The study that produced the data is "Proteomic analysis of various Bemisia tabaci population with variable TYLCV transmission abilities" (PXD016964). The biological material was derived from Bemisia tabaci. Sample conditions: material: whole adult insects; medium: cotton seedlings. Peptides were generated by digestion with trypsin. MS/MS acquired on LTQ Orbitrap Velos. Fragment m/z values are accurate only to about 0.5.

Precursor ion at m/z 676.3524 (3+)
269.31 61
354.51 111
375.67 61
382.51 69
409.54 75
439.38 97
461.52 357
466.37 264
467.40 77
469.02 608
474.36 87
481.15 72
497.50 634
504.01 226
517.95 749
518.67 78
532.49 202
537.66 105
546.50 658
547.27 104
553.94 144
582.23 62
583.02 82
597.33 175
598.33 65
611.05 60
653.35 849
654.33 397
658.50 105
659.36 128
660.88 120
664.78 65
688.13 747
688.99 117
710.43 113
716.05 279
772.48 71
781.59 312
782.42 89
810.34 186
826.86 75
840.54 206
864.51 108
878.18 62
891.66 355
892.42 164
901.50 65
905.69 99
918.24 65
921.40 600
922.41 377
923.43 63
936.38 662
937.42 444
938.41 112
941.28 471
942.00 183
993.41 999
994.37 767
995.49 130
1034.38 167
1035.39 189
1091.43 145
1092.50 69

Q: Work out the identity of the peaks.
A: y4 = 466.37, y5 = 597.33, y6 = 710.43, y8 = 936.38, y8²⁺ = 469.02, y9 = 993.41, y9²⁺ = 497.50, y10²⁺ = 553.94, y11²⁺ = 582.23, y12²⁺ = 611.05, y14²⁺ = 688.13, b6 = 653.35, b7²⁺ = 375.67, b9 = 864.51, b10 = 921.40, b10²⁺ = 461.52, b11 = 1034.38, b11²⁺ = 517.95, b12 = 1091.43, b12²⁺ = 546.50, b14²⁺ = 659.36, b15²⁺ = 716.05, b16²⁺ = 781.59, b18²⁺ = 891.66, b19²⁺ = 941.28, b16-H2O²⁺ = 772.48, y16²⁺ or b17²⁺ = 810.34, y4 13C = 467.40, y5 13C = 598.33, b6 13C = 654.33, b10 13C = 922.41, y8 13C = 937.42, y9 13C = 994.37, b12 13C = 1092.50

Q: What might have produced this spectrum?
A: HAVTMLPGGGIGPELMGYVK
Reliability: confident, 99%

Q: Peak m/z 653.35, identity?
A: The peak at m/z 653.35 is the ion b6, which here means the first 6 residues (HAVTML), charge 1+.

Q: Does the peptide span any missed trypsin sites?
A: None.

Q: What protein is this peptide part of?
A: Isopropylmalate dehydrogenase-like domain-containing protein (BEMITA_LOCUS13554, A0A9P0F7K2), residues 55 to 74.